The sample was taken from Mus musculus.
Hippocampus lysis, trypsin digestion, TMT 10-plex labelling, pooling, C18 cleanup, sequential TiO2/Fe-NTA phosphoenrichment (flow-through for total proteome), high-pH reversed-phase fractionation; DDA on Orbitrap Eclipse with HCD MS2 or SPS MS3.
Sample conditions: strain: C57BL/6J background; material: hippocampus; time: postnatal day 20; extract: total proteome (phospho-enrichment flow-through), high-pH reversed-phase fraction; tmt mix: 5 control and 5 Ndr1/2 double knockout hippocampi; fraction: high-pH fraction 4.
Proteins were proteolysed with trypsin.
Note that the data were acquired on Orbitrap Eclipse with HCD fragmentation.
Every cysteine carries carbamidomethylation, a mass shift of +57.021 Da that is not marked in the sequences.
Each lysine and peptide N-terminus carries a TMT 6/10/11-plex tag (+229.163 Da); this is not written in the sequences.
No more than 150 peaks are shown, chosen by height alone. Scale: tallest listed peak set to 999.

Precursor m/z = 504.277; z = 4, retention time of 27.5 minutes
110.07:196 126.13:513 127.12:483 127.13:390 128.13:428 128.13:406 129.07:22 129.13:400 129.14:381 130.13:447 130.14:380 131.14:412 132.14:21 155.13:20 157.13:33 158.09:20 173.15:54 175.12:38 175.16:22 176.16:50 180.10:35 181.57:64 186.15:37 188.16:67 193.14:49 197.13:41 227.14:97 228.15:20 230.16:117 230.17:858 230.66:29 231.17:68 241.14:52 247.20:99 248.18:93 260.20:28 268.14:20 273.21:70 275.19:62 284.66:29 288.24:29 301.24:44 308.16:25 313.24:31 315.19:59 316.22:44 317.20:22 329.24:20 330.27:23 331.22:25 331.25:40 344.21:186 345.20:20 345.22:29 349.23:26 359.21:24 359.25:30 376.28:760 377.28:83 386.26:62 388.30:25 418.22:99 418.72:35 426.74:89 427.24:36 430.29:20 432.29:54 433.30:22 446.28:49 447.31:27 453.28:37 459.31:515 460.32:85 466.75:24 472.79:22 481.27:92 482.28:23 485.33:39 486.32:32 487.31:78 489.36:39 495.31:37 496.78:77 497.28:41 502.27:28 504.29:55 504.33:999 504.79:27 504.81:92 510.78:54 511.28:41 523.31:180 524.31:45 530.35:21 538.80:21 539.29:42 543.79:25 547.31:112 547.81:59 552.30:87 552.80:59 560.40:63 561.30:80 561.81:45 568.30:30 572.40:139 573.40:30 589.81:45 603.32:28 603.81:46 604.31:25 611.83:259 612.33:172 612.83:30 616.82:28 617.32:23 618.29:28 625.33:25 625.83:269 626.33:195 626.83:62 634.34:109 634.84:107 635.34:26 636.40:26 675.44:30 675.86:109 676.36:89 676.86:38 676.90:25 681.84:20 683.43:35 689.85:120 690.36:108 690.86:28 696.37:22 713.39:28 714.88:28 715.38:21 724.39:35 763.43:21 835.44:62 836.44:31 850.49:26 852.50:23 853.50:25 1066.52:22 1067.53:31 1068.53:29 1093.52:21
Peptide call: NHSQRPATEQLM[+15.9949]K
Assignment confidence: high, 99%
Modified residues: oxidation on M12
Molecular formula: C79[13C]8H146N24[15N]2O26S
Calculated mass: 2013.0831 Da
Bond coverage: 11 of 12
From protein: Traf2 and NCK-interacting protein kinase (Tnik, P83510)
Protein positions: 273-285
Protein's organism: Mus musculus
Observed mass: 2013.079 Da
Residues the ladder does not order: P6-A7
Ion assignments: 110.07 H immonium, 126.13 reporter, 127.12 reporter, 127.13 reporter, 128.13 reporter, 128.13 reporter, 129.13 reporter, 129.14 reporter, 130.13 reporter, 130.14 reporter, 131.14 reporter, 132.14 reporter M+1, 230.17 whole tag, 231.17 whole tag M+1, 241.14 b2^2, 284.66 b3^2, 316.22 a1, 344.21 b1, 345.22 b1 M+1, 359.25 y1-17, 376.28 y1, 377.28 y1 M+1, 418.22 b5-17^2, 418.72 b5-17^2 M+1, 426.74 b5^2, 427.24 b5^2 M+1, 453.28 a2, 459.31 y2-64, 460.32 y2-64 M+1, 466.75 b6-17^2, 481.27 b2, 482.28 b2 M+1, 502.27 b7-17^2, 510.78 b7^2, 511.28 b7^2 M+1, 523.31 y2, 524.31 y2 M+1, 552.30 b8-18^2, 552.80 b8-18^2 M+1, 561.30 b8^2, 561.81 b8^2 M+1, 568.30 b3, 572.40 y3-64, 573.40 y3-64 M+1, 616.82 b9-18^2, 617.32 b9-18^2 M+1, 625.83 b9^2, 626.33 b9^2 M+1, 626.83 b9^2 M+2, 636.40 y3, 689.85 b10^2, 690.36 b10^2 M+1, 690.86 b10^2 M+2, 696.37 b4, 835.44 b5-17, 836.44 b5-17 M+1